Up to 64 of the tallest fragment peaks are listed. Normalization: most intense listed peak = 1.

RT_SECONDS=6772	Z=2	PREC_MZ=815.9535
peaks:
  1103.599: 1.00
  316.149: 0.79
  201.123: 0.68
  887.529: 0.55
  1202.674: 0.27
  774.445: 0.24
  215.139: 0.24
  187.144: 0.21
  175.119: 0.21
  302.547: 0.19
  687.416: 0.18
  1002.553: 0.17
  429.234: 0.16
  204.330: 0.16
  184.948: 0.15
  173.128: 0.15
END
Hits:
1. SLDLVTDLSGALLGTR (confidence 99%)
Residues whose order the peaks leave open: S1-L2, G10-T15
Labelled peaks:
173.128	a2
175.119	y1
201.123	b2
316.149	b3
429.234	b4
687.416	y7
774.445	y8
887.529	y9
1002.553	y10
1103.599	y11
1202.674	y12

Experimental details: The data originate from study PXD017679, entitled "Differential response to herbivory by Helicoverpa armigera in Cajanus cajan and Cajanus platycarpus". Organism(s): Cajanus cajan. Proteolysis: trypsin. The instrument used was Q Exactive HF.